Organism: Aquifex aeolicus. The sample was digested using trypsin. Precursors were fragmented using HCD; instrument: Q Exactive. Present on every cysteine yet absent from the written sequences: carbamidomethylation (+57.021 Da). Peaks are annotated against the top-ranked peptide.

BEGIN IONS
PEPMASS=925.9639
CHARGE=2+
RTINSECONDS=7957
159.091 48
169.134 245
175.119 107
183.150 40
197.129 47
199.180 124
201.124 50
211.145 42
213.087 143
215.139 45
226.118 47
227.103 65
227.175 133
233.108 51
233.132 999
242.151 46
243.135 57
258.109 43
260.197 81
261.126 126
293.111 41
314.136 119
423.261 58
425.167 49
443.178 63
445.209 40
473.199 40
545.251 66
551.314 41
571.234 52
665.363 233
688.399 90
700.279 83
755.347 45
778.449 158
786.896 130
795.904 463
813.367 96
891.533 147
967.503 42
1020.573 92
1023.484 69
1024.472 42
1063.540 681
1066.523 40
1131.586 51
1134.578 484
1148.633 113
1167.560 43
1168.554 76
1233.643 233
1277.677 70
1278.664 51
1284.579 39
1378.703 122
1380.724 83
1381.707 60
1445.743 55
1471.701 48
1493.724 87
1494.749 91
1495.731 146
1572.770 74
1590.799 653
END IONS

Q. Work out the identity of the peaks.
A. 260.20 (y2 +LK), 423.26 (y3 +Y), 551.31 (y4 +Q), 665.36 (y5 +N), 778.45 (y6 +I), 891.53 (y7 +L), 1020.57 (y8 +E), 1148.63 (y9 +Q), 1277.68 (y10 +E), 1378.70 (y11 +T), 1590.80 (y13 +PD), 795.90 (y13 2+), 261.13 (b2 +M[Oxidation]I), 473.20 (b4 +PD), 1131.59 (y9-NH3), 1572.77 (y13-H2O), 786.90 (y13-H2O 2+), 197.13 (b2-CH4SO), 1168.55 (b10-H2O), 233.13 (a2), 445.21 (a4), 183.15 (internal-IP-CO), 199.18 (internal-LI-CO), 211.15 (internal-IP), 213.09 (internal-PD), 215.14 (internal-EL-CO), 227.18 (internal-LI), 243.14 (internal-EL), 258.11 (internal-EQ), 314.14 (internal-PDT), 443.18 (internal-PDTE), 571.23 (internal-PDTEQ), 700.28 (internal-PDTEQE)

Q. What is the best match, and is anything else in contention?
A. M[Oxidation]IPDTEQELINQYLK
Estimated probability: 99%
Other candidates: -